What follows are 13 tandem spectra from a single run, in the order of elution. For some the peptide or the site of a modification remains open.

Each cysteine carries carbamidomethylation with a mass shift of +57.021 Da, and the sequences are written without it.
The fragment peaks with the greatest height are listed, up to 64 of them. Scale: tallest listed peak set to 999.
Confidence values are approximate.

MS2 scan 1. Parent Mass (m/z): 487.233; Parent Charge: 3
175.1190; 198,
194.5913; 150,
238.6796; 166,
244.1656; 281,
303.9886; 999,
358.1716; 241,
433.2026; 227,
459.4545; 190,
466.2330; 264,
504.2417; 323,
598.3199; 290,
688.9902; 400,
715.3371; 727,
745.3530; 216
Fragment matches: 175.1190 -> y_1+ | 358.1716 -> y_6++ | 433.2026 -> y_3+ | 504.2417 -> y_4+ | 598.3199 -> b_6+ | 715.3371 -> y_6+ | 745.3530 -> b_7+
First choice: SGVKPEM[+15.9949]PNAEER, probable
Neutral mass: 1458.677 Da | Residues whose order the peaks leave open: S1-E6, P8-N9

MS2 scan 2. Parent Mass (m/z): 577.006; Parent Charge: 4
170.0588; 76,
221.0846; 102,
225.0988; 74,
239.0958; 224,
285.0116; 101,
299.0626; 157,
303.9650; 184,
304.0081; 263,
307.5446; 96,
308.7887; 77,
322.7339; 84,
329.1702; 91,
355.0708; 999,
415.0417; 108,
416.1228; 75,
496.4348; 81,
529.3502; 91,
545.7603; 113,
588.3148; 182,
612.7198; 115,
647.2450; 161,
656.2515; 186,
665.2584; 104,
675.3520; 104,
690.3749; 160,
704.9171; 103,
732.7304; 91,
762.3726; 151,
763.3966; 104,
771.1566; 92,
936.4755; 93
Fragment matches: 225.0988 -> b_2+ | 329.1702 -> y_7-H2O++ | 588.3148 -> y_6+ | 656.2515 -> b_12-H2O++ | 665.2584 -> b_12++ | 675.3520 -> y_7+ | 762.3726 -> y_8+
First choice: SHM[+15.9949]AEHEESSTSITSSGSTAPR, possible
Neutral mass: 2303.995 Da

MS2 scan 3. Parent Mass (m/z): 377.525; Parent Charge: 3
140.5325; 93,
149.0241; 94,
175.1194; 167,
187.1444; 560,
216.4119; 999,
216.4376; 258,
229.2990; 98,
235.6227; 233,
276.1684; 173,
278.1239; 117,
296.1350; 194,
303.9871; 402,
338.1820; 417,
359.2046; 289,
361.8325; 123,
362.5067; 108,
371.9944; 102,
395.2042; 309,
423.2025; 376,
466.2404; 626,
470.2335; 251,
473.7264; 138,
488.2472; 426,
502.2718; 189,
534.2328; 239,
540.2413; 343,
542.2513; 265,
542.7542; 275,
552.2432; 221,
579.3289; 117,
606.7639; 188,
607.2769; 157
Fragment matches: 175.1194 -> y_1+ | 278.1239 -> b_3-H2O+ | 296.1350 -> b_3+ | 359.2046 -> y_3-CH4SO+ | 395.2042 -> b_4+ | 423.2025 -> y_3+ | 466.2404 -> b_5+ | 488.2472 -> y_4-CH4SO+ | 534.2328 -> y_4-H2O+ | 552.2432 -> y_4+ | 579.3289 -> b_6+
First choice: ASHVAIETM[+15.9949]R, confident
Neutral mass: 1129.553 Da | Residues whose order the peaks leave open: A1-H3, T8-M9

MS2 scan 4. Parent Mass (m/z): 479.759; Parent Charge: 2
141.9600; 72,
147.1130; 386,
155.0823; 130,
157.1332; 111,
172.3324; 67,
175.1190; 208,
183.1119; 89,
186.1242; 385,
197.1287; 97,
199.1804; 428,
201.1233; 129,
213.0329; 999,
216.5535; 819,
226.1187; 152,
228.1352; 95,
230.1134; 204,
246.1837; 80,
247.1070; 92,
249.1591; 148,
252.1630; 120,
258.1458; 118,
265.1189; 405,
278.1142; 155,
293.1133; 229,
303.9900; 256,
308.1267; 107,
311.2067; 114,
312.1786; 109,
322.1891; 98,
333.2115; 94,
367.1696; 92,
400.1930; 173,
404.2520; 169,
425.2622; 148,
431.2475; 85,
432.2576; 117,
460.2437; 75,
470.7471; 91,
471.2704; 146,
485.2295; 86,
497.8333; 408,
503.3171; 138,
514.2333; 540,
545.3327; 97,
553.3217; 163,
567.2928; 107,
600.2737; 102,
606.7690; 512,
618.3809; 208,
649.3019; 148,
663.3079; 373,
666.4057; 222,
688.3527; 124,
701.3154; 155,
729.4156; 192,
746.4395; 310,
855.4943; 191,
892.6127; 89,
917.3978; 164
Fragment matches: 175.1190 -> y_1+ | 265.1189 -> a_2+ | 293.1133 -> b_2+ | 312.1786 -> y_2+ | 425.2622 -> y_3+ | 553.3217 -> y_4+ | 666.4057 -> y_5+
First choice: EYLQLHR, probable
Neutral mass: 957.503 Da | Residues whose order the peaks leave open: E1-Y2

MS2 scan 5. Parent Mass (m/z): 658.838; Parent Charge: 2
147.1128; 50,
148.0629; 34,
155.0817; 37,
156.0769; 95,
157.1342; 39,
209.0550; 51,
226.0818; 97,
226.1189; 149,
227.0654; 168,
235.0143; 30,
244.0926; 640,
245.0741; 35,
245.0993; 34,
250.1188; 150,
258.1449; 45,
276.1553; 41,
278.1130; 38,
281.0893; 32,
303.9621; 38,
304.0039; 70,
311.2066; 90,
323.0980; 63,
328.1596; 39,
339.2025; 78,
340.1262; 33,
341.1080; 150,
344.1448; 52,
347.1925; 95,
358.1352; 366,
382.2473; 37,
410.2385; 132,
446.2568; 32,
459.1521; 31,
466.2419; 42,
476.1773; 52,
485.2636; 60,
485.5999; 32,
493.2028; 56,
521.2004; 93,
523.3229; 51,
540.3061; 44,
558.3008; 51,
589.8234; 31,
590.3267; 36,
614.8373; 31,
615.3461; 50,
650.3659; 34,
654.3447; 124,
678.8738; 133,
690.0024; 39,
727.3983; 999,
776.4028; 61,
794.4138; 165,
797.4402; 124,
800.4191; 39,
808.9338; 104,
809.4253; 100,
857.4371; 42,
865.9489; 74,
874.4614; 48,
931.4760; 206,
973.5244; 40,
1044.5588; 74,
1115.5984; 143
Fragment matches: 147.1128 -> y_1+ | 227.0654 -> b_2-H2O+ | 245.0741 -> b_2+ | 344.1448 -> b_3+ | 857.4371 -> y_7-NH3+ | 874.4614 -> y_7+ | 973.5244 -> y_8+
First choice: DEVVEVLDDRK, probable
Neutral mass: 1315.661 Da | Residues whose order the peaks leave open: D1-E2, E5-R10
Probable co-eluting peptide: DQNYPGAIAIHHPNVAEK [z=3] - 244.0926 -> b_2+ | 276.1553 -> y_2+ | 347.1925 -> y_3+ | 358.1352 -> b_3+ | 446.2568 -> y_4+ | 521.2004 -> b_4+ | 794.4138 -> y_7+ | 931.4760 -> y_8+ | 1044.5588 -> y_9+ | 1115.5984 -> y_10+

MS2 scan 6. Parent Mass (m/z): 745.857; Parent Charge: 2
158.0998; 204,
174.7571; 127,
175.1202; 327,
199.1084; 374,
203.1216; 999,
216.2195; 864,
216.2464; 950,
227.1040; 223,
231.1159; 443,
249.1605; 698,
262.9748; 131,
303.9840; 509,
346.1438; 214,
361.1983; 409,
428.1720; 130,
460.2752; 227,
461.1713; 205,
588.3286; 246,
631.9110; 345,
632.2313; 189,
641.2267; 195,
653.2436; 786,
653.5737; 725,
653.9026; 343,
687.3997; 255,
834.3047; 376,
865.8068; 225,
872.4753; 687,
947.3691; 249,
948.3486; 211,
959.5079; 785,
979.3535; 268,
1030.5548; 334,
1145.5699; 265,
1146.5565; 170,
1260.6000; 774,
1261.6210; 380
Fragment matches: 175.1202 -> y_1+ | 203.1216 -> a_2+ | 231.1159 -> b_2+ | 346.1438 -> b_3+ | 361.1983 -> y_2+ | 460.2752 -> y_3+ | 461.1713 -> b_4+ | 588.3286 -> y_4+ | 687.3997 -> y_5+ | 872.4753 -> y_7+ | 959.5079 -> y_8+ | 1030.5548 -> y_9+ | 1145.5699 -> y_10+ | 1260.6000 -> y_11+
First choice: MVDDASGQVQVWR, confident
Neutral mass: 1489.699 Da | Residues whose order the peaks leave open: M1-V2, G7-Q8

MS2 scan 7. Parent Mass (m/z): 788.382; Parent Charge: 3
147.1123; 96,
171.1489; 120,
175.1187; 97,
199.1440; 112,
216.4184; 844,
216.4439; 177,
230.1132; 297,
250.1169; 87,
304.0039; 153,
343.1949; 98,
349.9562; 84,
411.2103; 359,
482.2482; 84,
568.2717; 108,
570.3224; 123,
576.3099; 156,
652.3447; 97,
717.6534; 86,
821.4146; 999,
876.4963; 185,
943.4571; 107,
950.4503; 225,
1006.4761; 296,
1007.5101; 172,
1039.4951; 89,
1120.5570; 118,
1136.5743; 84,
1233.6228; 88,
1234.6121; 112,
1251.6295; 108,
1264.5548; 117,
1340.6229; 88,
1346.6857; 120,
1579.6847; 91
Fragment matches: 171.1489 -> a_2+ | 175.1187 -> y_1+ | 199.1440 -> b_2+ | 411.2103 -> y_7++ | 568.2717 -> y_4+ | 821.4146 -> y_7+ | 876.4963 -> b_8+ | 950.4503 -> y_8+ | 1136.5743 -> b_10+
First choice: VVHIINAEMENYEPGVYTER, probable
Neutral mass: 2362.124 Da | Residues whose order the peaks leave open: H3-E8, M9-E10, N11-Y12, P14-V16, Y17-E19

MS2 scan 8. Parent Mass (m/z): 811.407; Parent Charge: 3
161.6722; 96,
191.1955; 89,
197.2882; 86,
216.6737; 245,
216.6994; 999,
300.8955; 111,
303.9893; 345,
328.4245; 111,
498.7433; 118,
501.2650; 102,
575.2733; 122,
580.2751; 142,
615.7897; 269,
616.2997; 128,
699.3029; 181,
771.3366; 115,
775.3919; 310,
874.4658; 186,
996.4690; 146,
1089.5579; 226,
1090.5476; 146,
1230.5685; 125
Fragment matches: 498.7433 -> b_10++ | 575.2733 -> y_5+ | 580.2751 -> b_11++ | 615.7897 -> b_12++ | 699.3029 -> b_7+ | 775.3919 -> y_7+ | 874.4658 -> y_8+ | 996.4690 -> b_10+ | 1089.5579 -> y_10+ | 1230.5685 -> b_12+
First choice: SDRDPGAPSIYAINTVSIANQDK, probable
Neutral mass: 2431.199 Da | Residues whose order the peaks leave open: S1-A7, P8-I10, N14-T15, S17-I18, A19-K23

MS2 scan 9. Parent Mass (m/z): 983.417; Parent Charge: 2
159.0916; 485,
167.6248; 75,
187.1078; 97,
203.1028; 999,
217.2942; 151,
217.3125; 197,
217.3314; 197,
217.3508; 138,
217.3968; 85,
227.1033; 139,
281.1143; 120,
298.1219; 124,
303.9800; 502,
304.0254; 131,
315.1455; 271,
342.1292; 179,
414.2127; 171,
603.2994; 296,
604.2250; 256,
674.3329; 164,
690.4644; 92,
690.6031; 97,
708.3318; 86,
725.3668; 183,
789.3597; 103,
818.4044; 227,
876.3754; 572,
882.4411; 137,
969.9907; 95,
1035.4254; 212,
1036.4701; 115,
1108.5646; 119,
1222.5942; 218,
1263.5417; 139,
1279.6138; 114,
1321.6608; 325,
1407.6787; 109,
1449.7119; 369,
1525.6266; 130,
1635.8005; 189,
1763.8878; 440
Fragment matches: 187.1078 -> a_2+ | 603.2994 -> y_5+ | 674.3329 -> y_6+ | 789.3597 -> y_7+ | 876.3754 -> y_15++ | 1035.4254 -> y_9+ | 1263.5417 -> y_11+ | 1525.6266 -> y_13+
First choice: DVPEDFDIDMDAPETEK, probable
Neutral mass: 1964.819 Da | Residues whose order the peaks leave open: D1-V2, P3-E4, D5-F6, D7-I8, D9-M10, P13-K17

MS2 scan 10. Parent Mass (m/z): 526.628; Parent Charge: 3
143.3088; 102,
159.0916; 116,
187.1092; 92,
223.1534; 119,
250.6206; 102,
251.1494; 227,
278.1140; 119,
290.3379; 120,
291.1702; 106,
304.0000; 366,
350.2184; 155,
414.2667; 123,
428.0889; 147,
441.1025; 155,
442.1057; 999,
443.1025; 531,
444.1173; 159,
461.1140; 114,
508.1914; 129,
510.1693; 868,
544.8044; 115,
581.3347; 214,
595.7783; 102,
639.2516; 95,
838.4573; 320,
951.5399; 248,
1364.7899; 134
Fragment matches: 278.1140 -> b_3+ | 291.1702 -> y_5++ | 544.8044 -> y_10++ | 581.3347 -> y_5+ | 838.4573 -> y_8+ | 951.5399 -> y_9+
First choice: GGYVLHIGTVYGTLK, probable
Neutral mass: 1576.862 Da | Residues whose order the peaks leave open: G1-Y3, V4-L5, G8-V10, Y11-K15

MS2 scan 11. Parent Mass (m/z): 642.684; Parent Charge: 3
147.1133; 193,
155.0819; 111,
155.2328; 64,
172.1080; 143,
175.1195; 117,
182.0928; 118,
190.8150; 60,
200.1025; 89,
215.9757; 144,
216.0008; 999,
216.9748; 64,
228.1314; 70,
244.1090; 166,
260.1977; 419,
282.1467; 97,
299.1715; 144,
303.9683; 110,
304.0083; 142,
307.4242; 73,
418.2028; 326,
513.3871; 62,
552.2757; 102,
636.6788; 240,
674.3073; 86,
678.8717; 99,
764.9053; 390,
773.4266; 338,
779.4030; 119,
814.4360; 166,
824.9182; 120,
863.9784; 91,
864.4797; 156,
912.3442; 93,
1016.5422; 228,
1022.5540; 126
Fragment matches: 147.1133 -> y_1+ | 155.0819 -> int. PG | 172.1080 -> a_2+ | 182.0928 -> b_2-H2O+ | 200.1025 -> b_2+ | 260.1977 -> y_2+ | 282.1467 -> b_3-NH3+ | 299.1715 -> b_3+ | 552.2757 -> b_6-H2O+ | 636.6788 -> parent-H2O+++ | 678.8717 -> y_12++ | 764.9053 -> y_14++ | 773.4266 -> y_7+ | 779.4030 -> b_8-H2O+ | 814.4360 -> y_15++ | 824.9182 -> b_16-H2O++ | 863.9784 -> y_16++ | 864.4797 -> y_16++ iso1 | 1016.5422 -> y_9+
First choice: QAVVGDINIDKPGMIDLK, probable
Neutral mass: 1925.030 Da | Residues whose order the peaks leave open: Q1-A2, G5-D6, I7-I9, D10-K11, P12-D16

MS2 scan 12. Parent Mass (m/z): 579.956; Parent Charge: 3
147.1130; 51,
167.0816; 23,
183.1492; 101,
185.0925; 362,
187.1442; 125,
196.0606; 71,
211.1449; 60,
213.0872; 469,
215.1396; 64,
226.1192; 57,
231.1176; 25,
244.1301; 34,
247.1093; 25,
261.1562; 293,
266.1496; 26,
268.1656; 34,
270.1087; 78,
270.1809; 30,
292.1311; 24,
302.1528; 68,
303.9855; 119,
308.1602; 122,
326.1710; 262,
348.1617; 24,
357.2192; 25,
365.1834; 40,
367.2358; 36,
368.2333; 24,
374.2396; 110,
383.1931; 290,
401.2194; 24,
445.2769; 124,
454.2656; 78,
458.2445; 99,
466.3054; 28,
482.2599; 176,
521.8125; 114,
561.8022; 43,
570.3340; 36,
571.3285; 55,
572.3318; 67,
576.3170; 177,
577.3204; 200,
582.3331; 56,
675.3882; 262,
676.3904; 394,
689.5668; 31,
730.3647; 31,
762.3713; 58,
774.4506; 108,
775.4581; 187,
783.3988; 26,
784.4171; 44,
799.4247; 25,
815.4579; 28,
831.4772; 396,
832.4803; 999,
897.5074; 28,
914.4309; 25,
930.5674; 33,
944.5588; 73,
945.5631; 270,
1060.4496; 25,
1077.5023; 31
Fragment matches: 147.1130 -> y_1+ | 187.1442 -> a_2+ | 215.1396 -> b_2+ | 730.3647 -> y_12-CH4SO++ | 762.3713 -> y_12++ | 799.4247 -> y_6+ | 914.4309 -> y_7+ | 1077.5023 -> y_8+
First choice: TLVM[+15.9949]TVYDFDRFSK, probable
Neutral mass: 1736.846 Da | Residues whose order the peaks leave open: T1-L2, V3-V6, F9-S13
Probable co-eluting peptide: DPLGVVMAINK [z=2] - 213.0872 -> b_2+ | 261.1562 -> y_2+ | 326.1710 -> b_3+ | 374.2396 -> y_3+ | 383.1931 -> b_4+ | 445.2769 -> y_4+ | 482.2599 -> b_5+ | 576.3170 -> y_5+ | 675.3882 -> y_6+ | 774.4506 -> y_7+ | 831.4772 -> y_8+ | 944.5588 -> y_9+

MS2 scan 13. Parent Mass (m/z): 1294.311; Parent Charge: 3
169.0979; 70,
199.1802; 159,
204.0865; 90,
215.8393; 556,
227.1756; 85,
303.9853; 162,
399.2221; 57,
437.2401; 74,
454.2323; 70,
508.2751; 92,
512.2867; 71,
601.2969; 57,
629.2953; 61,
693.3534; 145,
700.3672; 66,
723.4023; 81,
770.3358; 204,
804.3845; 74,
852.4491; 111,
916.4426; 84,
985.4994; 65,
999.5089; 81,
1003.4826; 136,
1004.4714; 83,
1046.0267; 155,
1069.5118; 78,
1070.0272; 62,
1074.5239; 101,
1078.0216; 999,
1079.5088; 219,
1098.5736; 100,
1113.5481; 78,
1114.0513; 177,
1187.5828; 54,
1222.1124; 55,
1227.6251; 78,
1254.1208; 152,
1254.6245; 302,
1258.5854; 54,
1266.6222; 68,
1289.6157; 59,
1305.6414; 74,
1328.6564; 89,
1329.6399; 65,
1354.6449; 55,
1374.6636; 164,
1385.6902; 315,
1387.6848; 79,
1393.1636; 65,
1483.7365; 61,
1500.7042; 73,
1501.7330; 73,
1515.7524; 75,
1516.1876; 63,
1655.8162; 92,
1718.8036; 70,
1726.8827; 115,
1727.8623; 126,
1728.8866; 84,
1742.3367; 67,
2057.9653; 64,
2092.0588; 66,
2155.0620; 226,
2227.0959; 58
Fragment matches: 169.0979 -> int. PA | 199.1802 -> a_2+ | 227.1756 -> b_2+ | 399.2221 -> b_4+ | 437.2401 -> int. PPEI | 454.2323 -> int. PNLE | 508.2751 -> int. PPEIA | 512.2867 -> y_4+ | 601.2969 -> int. PNLEF | 693.3534 -> y_12++ | 700.3672 -> int. PNLEFV | 723.4023 -> b_7+ | 804.3845 -> y_6+ | 852.4491 -> b_8+ | 916.4426 -> y_16++ | 999.5089 -> b_9+ | 1003.4826 -> y_8+ | 1046.0267 -> y_19-CH4SO++ | 1069.5118 -> y_19-NH3++ | 1074.5239 -> y_9+ | 1078.0216 -> y_19++ | 1098.5736 -> b_10+ | 1113.5481 -> y_20++ | 1114.0513 -> y_20++ iso1 | 1187.5828 -> y_10+ | 1227.6251 -> b_11+ | 1254.1208 -> y_23++ | 1254.6245 -> y_23++ iso1 | 1374.6636 -> b_12+ | 1385.6902 -> y_12+ | 1500.7042 -> y_13+ | 1655.8162 -> b_15+ | 1718.8036 -> y_15+ | 1726.8827 -> b_16+ | 2057.9653 -> y_18+ | 2155.0620 -> y_19+
First choice: LIGDPNLEFVEM[+15.9949]PALAPPEIAM[+15.9949]DPTLAAQYEHDLK, confident
Neutral mass: 3879.911 Da | Residues whose order the peaks leave open: G3-D4, P5-L7, P13-L15, P18-E19, A21-M22, P24-T25, A28-Q29, Y30-E31, H32-K35

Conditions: In terms of species, the sample is from Danio rerio. Outer segments isolated from dissected retinae, sucrose gradient enrichment, iST kit digestion (trypsin), iRT spike-in; nanoLC C18 (M-Class) on Q Exactive HF-X, DDA top20 HCD, label-free quantification. Cleavage enzyme: trypsin. MS2 fragmentation method: HCD.